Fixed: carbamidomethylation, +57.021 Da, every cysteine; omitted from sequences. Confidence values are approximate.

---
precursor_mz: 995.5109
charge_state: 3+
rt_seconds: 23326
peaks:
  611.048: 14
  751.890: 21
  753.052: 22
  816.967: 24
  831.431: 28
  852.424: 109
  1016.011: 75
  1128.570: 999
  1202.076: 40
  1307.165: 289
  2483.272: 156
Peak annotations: {"831.431": "y6", "852.424": "y14++", "1016.011": "y17++ +IVD", "1128.570": "y19++ +PQ", "1307.165": "y22++ +PLF"}
Sequence: ELEPLFPQIVDSVLQCVADREEEIR, weak, 60%; else none of these, weak, 40%

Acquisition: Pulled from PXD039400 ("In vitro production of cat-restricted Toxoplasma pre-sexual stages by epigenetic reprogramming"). Species in the dataset: Homo sapiens and Toxoplasma gondii RH. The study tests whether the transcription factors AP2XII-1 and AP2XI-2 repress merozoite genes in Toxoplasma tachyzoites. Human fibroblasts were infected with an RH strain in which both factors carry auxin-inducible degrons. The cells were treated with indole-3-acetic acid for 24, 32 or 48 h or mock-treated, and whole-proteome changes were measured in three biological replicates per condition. Sample conditions: strain: RH AP2XII-1 mAID / AP2XI-2 mAID; material: infected human foreskin fibroblast cells; genotype: AP2XII-1 and AP2XI-2 conditional double knockdown (auxin-inducible degron); treatment: indole-3-acetic acid (AP2 depletion); time: 48 h; medium: DMEM with 10% fetal bovine serum. Protein cleavage by trypsin. The mass spectrometer used for acquisition was Q Exactive HF.